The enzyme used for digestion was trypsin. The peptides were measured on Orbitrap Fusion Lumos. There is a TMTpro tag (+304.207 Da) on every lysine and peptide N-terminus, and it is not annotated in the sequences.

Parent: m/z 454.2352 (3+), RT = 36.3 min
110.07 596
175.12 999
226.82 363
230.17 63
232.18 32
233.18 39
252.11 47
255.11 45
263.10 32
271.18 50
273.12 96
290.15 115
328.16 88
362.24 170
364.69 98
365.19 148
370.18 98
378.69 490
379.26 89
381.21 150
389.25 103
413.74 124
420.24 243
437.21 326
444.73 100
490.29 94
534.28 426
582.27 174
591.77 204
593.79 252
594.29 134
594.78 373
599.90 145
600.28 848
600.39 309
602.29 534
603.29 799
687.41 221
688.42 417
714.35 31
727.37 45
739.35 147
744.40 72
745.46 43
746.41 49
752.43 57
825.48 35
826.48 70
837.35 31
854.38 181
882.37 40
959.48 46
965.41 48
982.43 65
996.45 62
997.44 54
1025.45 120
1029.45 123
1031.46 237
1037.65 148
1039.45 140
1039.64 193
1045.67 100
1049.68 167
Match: GQDRYFDR
Probability correct: 99%
Modified residues: only the fixed ones
Formula: C53[13C]7H90N16[15N]2O18
Theoretical neutral mass: 1359.6856 Da
Error: -1.3 ppm
Fragment annotation: 175.12: y1, 273.12: y2-NH3, 290.15: y2, 362.24: b1, 370.18: y5-NH3(2+), 378.69: y5(2+), 381.21: b4(2+), 437.21: y3, 490.29: b2, 582.27: y4-H2O, 593.79: b7(2+), 600.28: y4, 739.35: y5-NH3, 744.40: b4-NH3, 854.38: y6-NH3, 982.43: y7-NH3